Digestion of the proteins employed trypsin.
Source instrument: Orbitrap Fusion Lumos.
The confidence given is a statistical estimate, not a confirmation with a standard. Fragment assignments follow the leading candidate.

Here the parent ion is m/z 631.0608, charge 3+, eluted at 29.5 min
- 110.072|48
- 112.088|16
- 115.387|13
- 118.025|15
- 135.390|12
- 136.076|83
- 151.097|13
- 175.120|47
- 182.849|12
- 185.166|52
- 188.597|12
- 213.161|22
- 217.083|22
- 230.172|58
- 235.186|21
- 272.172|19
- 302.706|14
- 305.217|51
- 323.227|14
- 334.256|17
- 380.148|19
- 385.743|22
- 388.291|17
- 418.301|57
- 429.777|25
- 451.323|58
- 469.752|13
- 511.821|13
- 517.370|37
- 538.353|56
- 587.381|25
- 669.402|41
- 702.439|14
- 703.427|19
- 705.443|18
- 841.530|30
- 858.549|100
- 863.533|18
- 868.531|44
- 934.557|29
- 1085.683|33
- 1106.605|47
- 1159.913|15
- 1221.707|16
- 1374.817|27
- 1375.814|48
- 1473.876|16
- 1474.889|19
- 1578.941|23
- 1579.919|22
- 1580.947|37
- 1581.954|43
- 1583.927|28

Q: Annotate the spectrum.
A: {"175.12": "y1 +R", "272.17": "y2 +P", "858.55": "y5 +PGK(+304.21)", "429.78": "y5 2+", "1085.68": "y8 +GAV", "1374.82": "y11 +STT", "1473.88": "y12 +V", "418.30": "b1 +(+304.21)-L", "517.37": "b2 +V", "705.44": "b4 +ST", "934.56": "b7 +TGA", "841.53": "y5-NH3", "112.09": "imm(R-NH3)", "305.22": "cleaved tag", "1474.89": "y12 13C"}

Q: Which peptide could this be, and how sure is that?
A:
- (+304.21)-LVSTTGAVPGK(+304.21)PR (0.99)

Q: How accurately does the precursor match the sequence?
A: m/z (calc) = 631.0589; error = +3.1 ppm.

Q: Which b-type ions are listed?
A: b1, b2, b4 and b7.